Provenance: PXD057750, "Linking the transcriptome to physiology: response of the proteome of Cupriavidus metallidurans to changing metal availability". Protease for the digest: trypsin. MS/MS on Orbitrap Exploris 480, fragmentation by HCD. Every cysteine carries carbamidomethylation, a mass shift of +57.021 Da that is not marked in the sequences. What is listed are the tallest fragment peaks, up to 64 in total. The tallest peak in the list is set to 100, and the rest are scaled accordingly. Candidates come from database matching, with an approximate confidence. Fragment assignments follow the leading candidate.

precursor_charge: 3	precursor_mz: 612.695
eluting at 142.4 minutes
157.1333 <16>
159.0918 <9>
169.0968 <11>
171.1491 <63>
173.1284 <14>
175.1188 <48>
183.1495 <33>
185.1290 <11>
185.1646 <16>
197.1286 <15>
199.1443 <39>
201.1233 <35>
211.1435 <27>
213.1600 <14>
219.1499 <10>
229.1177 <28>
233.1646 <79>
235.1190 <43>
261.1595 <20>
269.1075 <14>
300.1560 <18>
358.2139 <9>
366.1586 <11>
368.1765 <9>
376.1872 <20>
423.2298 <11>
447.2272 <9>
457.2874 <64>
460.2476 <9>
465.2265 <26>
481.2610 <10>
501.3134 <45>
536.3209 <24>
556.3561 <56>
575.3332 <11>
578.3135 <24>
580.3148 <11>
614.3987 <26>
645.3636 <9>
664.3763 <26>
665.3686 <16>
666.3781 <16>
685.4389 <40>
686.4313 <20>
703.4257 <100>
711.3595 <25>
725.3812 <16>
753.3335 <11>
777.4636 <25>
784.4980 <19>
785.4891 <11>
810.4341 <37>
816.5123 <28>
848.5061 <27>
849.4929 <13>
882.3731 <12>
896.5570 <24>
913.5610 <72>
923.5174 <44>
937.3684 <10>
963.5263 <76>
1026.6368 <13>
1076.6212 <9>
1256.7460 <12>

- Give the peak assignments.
  y4 457.29
y5 +V 556.36
y6 +F 703.43
y7 +L 816.51
y8 +P 913.56
y9 +I 1026.64
y11 +MV 1256.75
b2 +VV 199.14
b6 711.36
b7 +V 810.43
b8 +I 923.52
a2 171.15
internal-PLF 358.21
internal-PHM 366.16
internal-HMV 368.18
internal-PHMV 465.23
internal-HMVI 481.26
internal-PHMVI 578.31

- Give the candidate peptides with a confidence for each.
  VVFPHMVIPLFVGRPK [99%]

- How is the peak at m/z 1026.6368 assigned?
  m/z: 1026.6368 | Ion: y9 | Description: the last 9 residues (IPLFVGRPK), charge 1+

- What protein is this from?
  Lon protease (lon, Q1LM64), residues 23 to 38.

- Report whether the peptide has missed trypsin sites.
  It has none.